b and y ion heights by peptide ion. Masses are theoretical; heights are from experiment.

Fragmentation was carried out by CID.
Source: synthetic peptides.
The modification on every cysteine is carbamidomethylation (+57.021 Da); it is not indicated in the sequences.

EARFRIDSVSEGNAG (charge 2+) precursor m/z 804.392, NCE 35
357.188 0.02 [b3]
444.738 0.22 [b7 2+]
447.183 0.01 [y5]
488.254 0.02 [b8 2+]
534.215 0.07 [y6]
537.788 0.01 [b9 2+]
581.304 0.10 [b10 2+]
633.284 0.03 [y7]
645.826 0.46 [b11 2+]
660.358 0.05 [b5]
674.336 0.05 [b12 2+]
704.352 0.07 [y13 2+]
720.316 0.15 [y8]
731.358 0.23 [b13 2+]
739.871 1.00 [y14 2+]
766.876 0.11 [b14 2+]
773.442 0.10 [b6]
888.469 0.58 [b7]
1074.569 0.02 [b9]
1104.528 0.02 [y11]
1251.596 0.03 [y12]

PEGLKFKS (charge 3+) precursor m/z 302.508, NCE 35
227.103 0.67 [b2]
284.124 0.67 [b3]
340.211 0.67 [y6 2+]
381.213 1.00 [y3]
397.208 0.67 [b4]
400.737 1.00 [b7 2+]
404.732 0.67 [y7 2+]

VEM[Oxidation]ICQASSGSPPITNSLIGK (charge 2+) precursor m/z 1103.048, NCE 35
317.218 0.01 [y3]
430.302 0.02 [y4]
517.334 0.02 [y5]
631.377 0.04 [y6]
649.268 0.02 [b5]
732.425 0.16 [y7]
777.327 0.04 [b6]
848.364 0.13 [b7]
858.933 0.02 [y17 2+]
935.396 0.06 [b8]
942.562 0.04 [y9]
988.993 0.02 [y19 2+]
1022.428 0.09 [b9]
1039.615 1.00 [y10]
1053.514 0.01 [y20 2+]
1079.450 0.05 [b10]
1126.647 0.11 [y11]
1166.482 0.35 [b11]
1183.668 0.16 [y12]
1270.700 0.13 [y13]
1357.732 0.16 [y14]
1428.769 0.08 [y15]
1473.671 0.05 [b14]
1556.828 0.04 [y16]
1574.719 0.02 [b15]
1688.762 0.02 [b16]
1716.859 0.03 [y17]
1888.878 0.02 [b18]

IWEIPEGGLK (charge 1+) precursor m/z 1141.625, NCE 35
374.240 0.10 [y4]
429.213 0.05 [b3]
503.282 0.02 [y5]
542.297 0.02 [b4]
600.335 1.00 [y6]
713.419 0.25 [y7]
825.414 0.01 [b7]
842.462 0.10 [y8]
882.436 0.09 [b8]
995.520 0.10 [b9]
1028.541 0.04 [y9]

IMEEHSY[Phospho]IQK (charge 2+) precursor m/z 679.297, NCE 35
245.132 0.11 [b2]
320.642 0.05 [b5 2+]
359.662 0.02 [y5 2+]
374.174 0.10 [b3]
388.255 0.08 [y3]
428.192 0.13 [y6 2+]
485.672 0.06 [b7 2+]
492.713 0.10 [y7 2+]
503.217 0.07 [b4]
542.214 0.06 [b8 2+]
557.234 1.00 [y8 2+]
606.244 0.18 [b9 2+]
622.755 0.61 [y9 2+]
631.285 0.72 [y4]
640.276 0.87 [b5]
718.317 0.28 [y5]
727.308 0.10 [b6]
855.376 0.39 [y6]
970.338 0.19 [b7]
984.419 0.12 [y7]
1083.422 0.33 [b8]
1113.461 0.28 [y8]
1211.480 0.55 [b9]
1244.502 0.08 [y9]

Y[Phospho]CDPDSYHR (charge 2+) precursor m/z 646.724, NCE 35
312.178 0.09 [y2]
387.680 0.04 [y6 2+]
404.068 0.42 [b2]
445.194 0.05 [y7 2+]
475.241 0.07 [y3]
519.095 0.15 [b3]
525.209 0.18 [y8 2+]
559.668 0.02 [b8 2+]
562.273 0.23 [y4]
616.147 0.17 [b4]
677.300 0.06 [y5]
731.174 0.03 [b5]
774.353 1.00 [y6]
818.206 0.03 [b6]
889.380 0.30 [y7]
981.270 0.05 [b7]
1049.411 0.01 [y8]
1118.328 0.09 [b8]